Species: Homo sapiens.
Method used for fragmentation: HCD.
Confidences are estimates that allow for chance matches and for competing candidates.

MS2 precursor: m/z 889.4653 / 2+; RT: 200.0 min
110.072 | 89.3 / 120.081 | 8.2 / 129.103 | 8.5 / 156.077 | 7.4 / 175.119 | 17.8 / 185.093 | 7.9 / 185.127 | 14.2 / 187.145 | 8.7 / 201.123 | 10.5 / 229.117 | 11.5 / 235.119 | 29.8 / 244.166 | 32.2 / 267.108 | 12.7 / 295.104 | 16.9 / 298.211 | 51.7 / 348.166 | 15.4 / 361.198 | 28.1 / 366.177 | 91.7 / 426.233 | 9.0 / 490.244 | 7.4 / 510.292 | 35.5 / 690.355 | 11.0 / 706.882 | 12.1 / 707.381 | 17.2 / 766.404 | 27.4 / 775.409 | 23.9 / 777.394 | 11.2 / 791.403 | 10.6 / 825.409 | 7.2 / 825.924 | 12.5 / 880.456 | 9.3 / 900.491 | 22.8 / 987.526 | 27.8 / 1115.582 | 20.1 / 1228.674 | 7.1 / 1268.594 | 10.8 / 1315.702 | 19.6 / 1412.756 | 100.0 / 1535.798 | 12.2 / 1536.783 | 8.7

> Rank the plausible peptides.
- VEHPSLQSPITVEWR, 99%

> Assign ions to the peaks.
y1 at 175.119; y2 at 361.198; y3 at 490.244; y5 at 690.355; y7 at 900.491; y8 at 987.526; y9 at 1115.582; y10 at 1228.674; y11 at 1315.702; y12 at 1412.756; y12++ at 706.882; y13++ at 775.409; b2 at 229.117; b3 at 366.177; b7 at 791.403; y13-H2O++ at 766.404; b3-H2O at 348.166; a2 at 201.123; prec-H2O++ at 880.456; int. PS at 185.093; int. HP at 235.119; int. EH at 267.108; int. PSLQ at 426.233; imm(H) at 110.072; y12++ M+1 at 707.381

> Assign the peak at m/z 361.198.
It is y2 at m/z 361.198: the last 2 residues (WR), charge 1+.

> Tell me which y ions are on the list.
y1, y2, y3, y5, y7, y8, y9, y10, y11, y12 and y13.

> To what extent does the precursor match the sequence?
Taking 889.4652 as the calculated m/z, the error equals +0.1 ppm.

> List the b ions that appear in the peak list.
b2, b3 and b7.